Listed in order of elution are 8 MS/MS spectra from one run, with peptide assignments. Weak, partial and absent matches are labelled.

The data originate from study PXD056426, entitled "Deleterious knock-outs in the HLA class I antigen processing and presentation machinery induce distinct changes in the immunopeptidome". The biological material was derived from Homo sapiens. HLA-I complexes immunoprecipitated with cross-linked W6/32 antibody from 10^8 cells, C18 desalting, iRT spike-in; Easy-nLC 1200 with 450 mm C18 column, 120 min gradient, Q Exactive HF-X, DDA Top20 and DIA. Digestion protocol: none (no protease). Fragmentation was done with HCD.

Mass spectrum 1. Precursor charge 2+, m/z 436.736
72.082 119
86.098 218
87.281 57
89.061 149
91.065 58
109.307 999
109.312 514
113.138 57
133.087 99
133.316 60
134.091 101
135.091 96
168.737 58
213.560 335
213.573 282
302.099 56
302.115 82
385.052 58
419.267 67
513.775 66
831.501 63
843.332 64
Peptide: not identified

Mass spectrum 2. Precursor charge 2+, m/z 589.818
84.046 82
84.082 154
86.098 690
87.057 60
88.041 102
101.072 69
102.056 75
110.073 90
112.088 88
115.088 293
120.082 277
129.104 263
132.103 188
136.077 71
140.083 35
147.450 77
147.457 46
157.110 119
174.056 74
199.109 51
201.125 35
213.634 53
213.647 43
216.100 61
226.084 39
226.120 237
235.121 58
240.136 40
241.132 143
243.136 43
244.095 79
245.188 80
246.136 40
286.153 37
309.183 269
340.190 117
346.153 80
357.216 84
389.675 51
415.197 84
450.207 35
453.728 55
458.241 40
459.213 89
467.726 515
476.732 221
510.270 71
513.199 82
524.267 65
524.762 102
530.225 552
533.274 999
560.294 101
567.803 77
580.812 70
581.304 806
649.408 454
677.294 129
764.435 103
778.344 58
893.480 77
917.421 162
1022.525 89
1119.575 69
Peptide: REEDFTRIL
Posterior probability: 99%
Mods: none
Explained intensity: 52%
Bonds covered: 8 of 8
Stretches of unproven order: none
Labelled peaks:
84.046 82 imm E-H2O
84.082 154 n/a
86.098 690 imm L/I
87.057 60 n/a
88.041 102 imm D
101.072 69 n/a
102.056 75 imm E
110.073 90 n/a
112.088 88 imm R-NH3
115.088 293 n/a
120.082 277 imm F
129.104 263 n/a
132.103 188 y(1)+
136.077 71 n/a
140.083 35 n/a
147.450 77 n/a
147.457 46 n/a
157.110 119 n/a
174.056 74 n/a
199.109 51 n/a
201.125 35 n/a
213.634 53 n/a
213.647 43 n/a
216.100 61 n/a
226.084 39 n/a
226.120 237 n/a
235.121 58 n/a
240.136 40 n/a
241.132 143 n/a
243.136 43 n/a
244.095 79 n/a
245.188 80 y(2)+
246.136 40 n/a
286.153 37 b(2)+
309.183 269 n/a
340.190 117 n/a
346.153 80 n/a
357.216 84 n/a
389.675 51 b(6)++
415.197 84 b(3)+
450.207 35 n/a
453.728 55 n/a
458.241 40 n/a
459.213 89 b(7)-NH3++
467.726 515 b(7)++
476.732 221 n/a
510.270 71 n/a
513.199 82 b(4)-NH3+
524.267 65 b(8)++
524.762 102 n/a
530.225 552 b(4)+
533.274 999 n/a
560.294 101 n/a
567.803 77 n/a
580.812 70 precursor-H2O++
581.304 806 precursor-NH3++
649.408 454 y(5)+
677.294 129 b(5)+
764.435 103 y(6)+
778.344 58 b(6)+
893.480 77 y(7)+
917.421 162 b(7)-NH3+
1022.525 89 y(8)+
1119.575 69 n/a

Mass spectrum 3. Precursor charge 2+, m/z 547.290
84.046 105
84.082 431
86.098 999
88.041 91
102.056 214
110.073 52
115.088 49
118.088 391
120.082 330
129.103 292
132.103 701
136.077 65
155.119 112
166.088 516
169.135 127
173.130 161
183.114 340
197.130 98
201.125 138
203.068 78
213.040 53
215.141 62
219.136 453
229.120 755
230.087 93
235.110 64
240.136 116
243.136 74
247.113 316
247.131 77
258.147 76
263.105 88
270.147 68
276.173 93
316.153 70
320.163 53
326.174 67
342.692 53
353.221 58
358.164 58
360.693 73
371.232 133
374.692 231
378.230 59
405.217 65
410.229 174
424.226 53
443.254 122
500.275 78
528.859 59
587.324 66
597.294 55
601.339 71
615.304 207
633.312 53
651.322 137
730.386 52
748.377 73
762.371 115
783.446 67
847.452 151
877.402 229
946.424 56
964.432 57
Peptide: VM[Oxidation]FKEPVEV
Posterior probability: 99%
Mods: oxidation on M2
Explained intensity: 39%
Bonds covered: 5 of 8
Stretches of unproven order: V1-M2, F3-E5
Labelled peaks:
84.046 105 imm E-H2O
84.082 431 imm K-NH3
86.098 999 n/a
88.041 91 n/a
102.056 214 imm E
110.073 52 n/a
115.088 49 n/a
118.088 391 y(1)+
120.082 330 imm F
129.103 292 n/a
132.103 701 n/a
136.077 65 n/a
155.119 112 n/a
166.088 516 n/a
169.135 127 n/a
173.130 161 n/a
183.114 340 b(2)-CH4SO+
197.130 98 n/a
201.125 138 n/a
203.068 78 n/a
213.040 53 n/a
215.141 62 n/a
219.136 453 n/a
229.120 755 y(2)-H2O+
230.087 93 n/a
235.110 64 n/a
240.136 116 n/a
243.136 74 n/a
247.113 316 b(2)+
247.131 77 y(2)+
258.147 76 n/a
263.105 88 n/a
270.147 68 n/a
276.173 93 n/a
316.153 70 n/a
320.163 53 n/a
326.174 67 internal-EPV
342.692 53 n/a
353.221 58 n/a
358.164 58 n/a
360.693 73 n/a
371.232 133 n/a
374.692 231 b(6)++
378.230 59 n/a
405.217 65 internal-FKE
410.229 174 n/a
424.226 53 b(7)++
443.254 122 y(4)+
500.275 78 n/a
528.859 59 n/a
587.324 66 b(5)-CH4SO+
597.294 55 n/a
601.339 71 n/a
615.304 207 n/a
633.312 53 b(5)-H2O+
651.322 137 b(5)+
730.386 52 n/a
748.377 73 b(6)+
762.371 115 n/a
783.446 67 b(7)-CH4SO+
847.452 151 b(7)+
877.402 229 n/a
946.424 56 n/a
964.432 57 n/a
Likely co-fragmented peptide: KEIEDFDSL [z=2] - 132.10 is y(1)+, 219.14 is y(2)+, 258.15 is b(2)+, 371.23 is b(3)+, 500.28 is b(4)+, 615.30 is b(5)+, 762.37 is b(6)+, 877.40 is b(7)+, 964.43 is b(8)+

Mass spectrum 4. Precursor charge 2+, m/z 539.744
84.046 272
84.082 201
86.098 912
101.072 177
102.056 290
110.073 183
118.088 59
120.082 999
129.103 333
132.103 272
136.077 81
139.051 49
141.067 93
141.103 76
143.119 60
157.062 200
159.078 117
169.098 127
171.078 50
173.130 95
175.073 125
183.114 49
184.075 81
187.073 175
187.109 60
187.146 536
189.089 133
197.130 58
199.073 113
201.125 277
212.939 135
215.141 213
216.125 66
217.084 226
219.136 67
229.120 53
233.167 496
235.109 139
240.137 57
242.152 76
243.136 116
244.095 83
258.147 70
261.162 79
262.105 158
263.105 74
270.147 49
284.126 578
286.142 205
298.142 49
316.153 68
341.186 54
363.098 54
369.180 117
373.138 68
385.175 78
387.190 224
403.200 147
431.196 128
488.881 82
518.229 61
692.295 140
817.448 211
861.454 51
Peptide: not identified

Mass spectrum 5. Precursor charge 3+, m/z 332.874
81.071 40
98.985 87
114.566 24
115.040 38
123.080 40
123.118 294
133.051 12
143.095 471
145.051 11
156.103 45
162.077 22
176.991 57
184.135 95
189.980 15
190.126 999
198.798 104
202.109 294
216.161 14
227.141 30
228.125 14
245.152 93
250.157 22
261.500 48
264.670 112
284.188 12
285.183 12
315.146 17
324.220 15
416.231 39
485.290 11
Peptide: no confident match

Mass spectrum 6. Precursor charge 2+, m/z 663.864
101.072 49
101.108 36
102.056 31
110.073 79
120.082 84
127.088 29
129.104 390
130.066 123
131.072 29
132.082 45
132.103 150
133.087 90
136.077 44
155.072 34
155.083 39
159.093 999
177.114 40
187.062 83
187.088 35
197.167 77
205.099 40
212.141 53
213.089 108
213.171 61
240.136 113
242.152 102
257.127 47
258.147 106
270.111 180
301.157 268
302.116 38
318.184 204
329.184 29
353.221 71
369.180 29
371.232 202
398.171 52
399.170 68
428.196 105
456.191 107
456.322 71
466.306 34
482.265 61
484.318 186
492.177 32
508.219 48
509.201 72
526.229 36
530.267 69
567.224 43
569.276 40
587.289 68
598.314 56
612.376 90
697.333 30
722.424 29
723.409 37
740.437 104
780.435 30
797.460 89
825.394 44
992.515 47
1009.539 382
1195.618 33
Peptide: KEIIQQGPDWL
Posterior probability: 99%
Mods: none
Explained intensity: 67%
Bonds covered: 8 of 10
Stretches of unproven order: K1-E2, P8-D9
Labelled peaks:
101.072 49 imm Q
101.108 36 a(1)+
102.056 31 imm E
110.073 79 n/a
120.082 84 n/a
127.088 29 internal-GP-CO
129.104 390 n/a
130.066 123 n/a
131.072 29 n/a
132.082 45 n/a
132.103 150 y(1)+
133.087 90 n/a
136.077 44 n/a
155.072 34 n/a
155.083 39 internal-GP
159.093 999 imm W
177.114 40 n/a
187.062 83 n/a
187.088 35 n/a
197.167 77 n/a
205.099 40 n/a
212.141 53 n/a
213.089 108 internal-PD
213.171 61 n/a
240.136 113 b(2)-H2O+
242.152 102 internal-IQ
257.127 47 internal-QQ
258.147 106 b(2)+
270.111 180 internal-GPD
301.157 268 n/a
302.116 38 internal-DW
318.184 204 y(2)+
329.184 29 n/a
353.221 71 b(3)-H2O+
369.180 29 n/a
371.232 202 b(3)+
398.171 52 internal-QGPD
399.170 68 internal-PDW
428.196 105 n/a
456.191 107 internal-GPDW
456.322 71 a(4)+
466.306 34 b(4)-H2O+
482.265 61 n/a
484.318 186 b(4)+
492.177 32 n/a
508.219 48 n/a
509.201 72 n/a
526.229 36 n/a
530.267 69 y(4)+
567.224 43 n/a
569.276 40 y(5)-H2O+
587.289 68 y(5)+
598.314 56 b(10)++
612.376 90 b(5)+
697.333 30 y(6)-H2O+
722.424 29 b(6)-H2O+
723.409 37 b(6)-NH3+
740.437 104 b(6)+
780.435 30 b(7)-NH3+
797.460 89 b(7)+
825.394 44 y(7)-H2O+
992.515 47 b(9)-NH3+
1009.539 382 b(9)+
1195.618 33 b(10)+

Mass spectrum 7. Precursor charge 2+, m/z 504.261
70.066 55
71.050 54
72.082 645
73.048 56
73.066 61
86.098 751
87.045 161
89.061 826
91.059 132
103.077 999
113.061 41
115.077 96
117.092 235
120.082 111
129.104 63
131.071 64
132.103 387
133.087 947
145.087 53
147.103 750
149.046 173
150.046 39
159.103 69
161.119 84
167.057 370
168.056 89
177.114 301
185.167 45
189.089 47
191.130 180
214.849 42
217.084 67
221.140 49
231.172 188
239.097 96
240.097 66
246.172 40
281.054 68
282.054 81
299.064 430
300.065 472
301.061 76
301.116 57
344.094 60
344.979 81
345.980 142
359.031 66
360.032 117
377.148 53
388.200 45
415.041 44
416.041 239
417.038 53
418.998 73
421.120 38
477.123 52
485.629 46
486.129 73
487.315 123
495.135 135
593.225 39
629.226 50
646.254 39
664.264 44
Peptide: SEFNDAIVI
Posterior probability: 99%
Mods: none
Explained intensity: 22%
Bonds covered: 5 of 8
Stretches of unproven order: S1-E2, F3-D5
Labelled peaks:
70.066 55 n/a
71.050 54 n/a
72.082 645 imm V
73.048 56 n/a
73.066 61 n/a
86.098 751 imm L/I
87.045 161 n/a
89.061 826 n/a
91.059 132 n/a
103.077 999 n/a
113.061 41 n/a
115.077 96 n/a
117.092 235 n/a
120.082 111 imm F
129.104 63 n/a
131.071 64 n/a
132.103 387 y(1)+
133.087 947 n/a
145.087 53 n/a
147.103 750 n/a
149.046 173 n/a
150.046 39 n/a
159.103 69 n/a
161.119 84 n/a
167.057 370 n/a
168.056 89 n/a
177.114 301 n/a
185.167 45 n/a
189.089 47 a(2)+
191.130 180 n/a
214.849 42 n/a
217.084 67 b(2)+
221.140 49 n/a
231.172 188 y(2)+
239.097 96 n/a
240.097 66 n/a
246.172 40 n/a
281.054 68 n/a
282.054 81 n/a
299.064 430 n/a
300.065 472 n/a
301.061 76 n/a
301.116 57 internal-NDA
344.094 60 n/a
344.979 81 n/a
345.980 142 n/a
359.031 66 n/a
360.032 117 n/a
377.148 53 internal-FND
388.200 45 n/a
415.041 44 n/a
416.041 239 n/a
417.038 53 n/a
418.998 73 n/a
421.120 38 n/a
477.123 52 n/a
485.629 46 n/a
486.129 73 n/a
487.315 123 n/a
495.135 135 n/a
593.225 39 b(5)+
629.226 50 n/a
646.254 39 b(6)-H2O+
664.264 44 b(6)+

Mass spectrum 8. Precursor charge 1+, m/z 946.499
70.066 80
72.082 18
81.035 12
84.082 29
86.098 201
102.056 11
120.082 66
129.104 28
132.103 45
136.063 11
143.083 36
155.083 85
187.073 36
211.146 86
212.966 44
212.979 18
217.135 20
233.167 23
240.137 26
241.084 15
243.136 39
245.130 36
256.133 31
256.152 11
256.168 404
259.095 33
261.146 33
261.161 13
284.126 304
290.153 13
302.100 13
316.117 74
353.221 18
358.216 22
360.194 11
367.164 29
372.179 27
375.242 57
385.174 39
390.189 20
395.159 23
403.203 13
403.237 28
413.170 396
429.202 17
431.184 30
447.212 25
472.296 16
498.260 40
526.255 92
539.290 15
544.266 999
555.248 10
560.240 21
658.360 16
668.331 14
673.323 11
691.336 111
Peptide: AALFPGEEL
Posterior probability: 99%
Mods: none
Explained intensity: 84%
Bonds covered: 7 of 8
Stretches of unproven order: none
Labelled peaks:
70.066 80 imm P
72.082 18 n/a
81.035 12 n/a
84.082 29 n/a
86.098 201 imm L/I
102.056 11 imm E
120.082 66 imm F
129.104 28 n/a
132.103 45 y(1)+
136.063 11 n/a
143.083 36 b(2)+
155.083 85 internal-PG
187.073 36 internal-GE
211.146 86 n/a
212.966 44 n/a
212.979 18 n/a
217.135 20 internal-FP-CO
233.167 23 internal-LF-CO
240.137 26 n/a
241.084 15 internal-EE-H2O
243.136 39 y(2)-H2O+
245.130 36 internal-FP
256.133 31 n/a
256.152 11 n/a
256.168 404 b(3)+
259.095 33 internal-EE
261.146 33 y(2)+
261.161 13 internal-LF
284.126 304 internal-PGE
290.153 13 n/a
302.100 13 n/a
316.117 74 internal-GEE
353.221 18 n/a
358.216 22 internal-LFP
360.194 11 n/a
367.164 29 n/a
372.179 27 y(3)-H2O+
375.242 57 a(4)+
385.174 39 n/a
390.189 20 y(3)+
395.159 23 n/a
403.203 13 n/a
403.237 28 b(4)+
413.170 396 internal-PGEE
429.202 17 y(4)-H2O+
431.184 30 n/a
447.212 25 y(4)+
472.296 16 n/a
498.260 40 n/a
526.255 92 y(5)-H2O+
539.290 15 n/a
544.266 999 y(5)+
555.248 10 n/a
560.240 21 n/a
658.360 16 n/a
668.331 14 n/a
673.323 11 y(6)-H2O+
691.336 111 y(6)+